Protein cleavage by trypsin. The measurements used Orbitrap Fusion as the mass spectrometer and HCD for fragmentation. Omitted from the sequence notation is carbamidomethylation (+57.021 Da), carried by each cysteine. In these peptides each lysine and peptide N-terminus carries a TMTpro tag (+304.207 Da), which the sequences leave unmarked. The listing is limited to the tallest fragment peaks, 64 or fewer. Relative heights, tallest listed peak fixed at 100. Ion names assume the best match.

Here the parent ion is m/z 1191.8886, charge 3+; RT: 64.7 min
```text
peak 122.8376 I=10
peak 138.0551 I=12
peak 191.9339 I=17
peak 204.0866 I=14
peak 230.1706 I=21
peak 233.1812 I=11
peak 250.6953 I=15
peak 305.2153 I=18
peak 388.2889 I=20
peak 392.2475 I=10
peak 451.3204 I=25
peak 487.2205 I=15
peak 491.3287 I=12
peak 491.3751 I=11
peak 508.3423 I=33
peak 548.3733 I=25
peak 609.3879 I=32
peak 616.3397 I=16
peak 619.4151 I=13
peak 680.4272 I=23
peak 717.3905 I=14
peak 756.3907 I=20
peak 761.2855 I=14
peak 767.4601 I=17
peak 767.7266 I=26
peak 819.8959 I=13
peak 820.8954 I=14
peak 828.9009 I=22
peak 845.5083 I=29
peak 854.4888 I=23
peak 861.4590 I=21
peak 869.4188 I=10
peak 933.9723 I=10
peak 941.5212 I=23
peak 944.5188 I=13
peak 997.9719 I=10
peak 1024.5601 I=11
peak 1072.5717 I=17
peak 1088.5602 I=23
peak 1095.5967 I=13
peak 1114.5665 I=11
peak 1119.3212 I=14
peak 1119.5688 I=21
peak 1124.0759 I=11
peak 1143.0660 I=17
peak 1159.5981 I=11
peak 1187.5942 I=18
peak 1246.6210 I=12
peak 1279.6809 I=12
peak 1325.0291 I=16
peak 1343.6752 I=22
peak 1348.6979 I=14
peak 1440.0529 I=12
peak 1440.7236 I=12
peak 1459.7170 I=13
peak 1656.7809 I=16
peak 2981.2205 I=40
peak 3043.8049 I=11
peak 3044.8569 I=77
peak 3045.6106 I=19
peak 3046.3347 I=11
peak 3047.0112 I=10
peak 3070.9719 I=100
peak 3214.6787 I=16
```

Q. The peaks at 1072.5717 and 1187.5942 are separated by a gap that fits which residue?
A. The spacing of 115.0225 matches aspartate (D), whose residue mass is 115.0269.

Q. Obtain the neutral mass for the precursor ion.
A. 3572.644 Da. Working: subtract the proton mass 1.00728 from the m/z, then multiply by 3.

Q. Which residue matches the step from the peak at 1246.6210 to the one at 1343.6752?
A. With a residue mass of 97.0528, proline (P) matches the gap of 97.0542.

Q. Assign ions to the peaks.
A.
m/z 508.34: y2
m/z 609.39: y3
m/z 451.32: y1
m/z 1088.56: y8
m/z 680.43: y4
m/z 941.52: y7
m/z 854.49: y6
m/z 1343.68: y11
m/z 828.90: b14-H3PO4^2
m/z 861.46: y15-H3PO4^2
m/z 756.39: b5-H2O
m/z 305.22: intact tag
m/z 1187.59: b9
m/z 1072.57: b8
m/z 767.46: y5
m/z 616.34: b3
m/z 1656.78: b14-H3PO4
m/z 717.39: b4
m/z 1459.72: b12
m/z 944.52: b7
m/z 1095.60: y9-CH4SO
m/z 1246.62: y10
m/z 1279.68: y11-CH4SO
m/z 1024.56: y8-CH4SO
m/z 1159.60: y9
m/z 933.97: b16-H3PO4^2
m/z 392.25: b1

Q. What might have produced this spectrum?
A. SHSTGGLQDTGNQS[+79.9663]PLVS[+79.9663]PSAM[+15.9949]SSSATGK
Reliability: 98%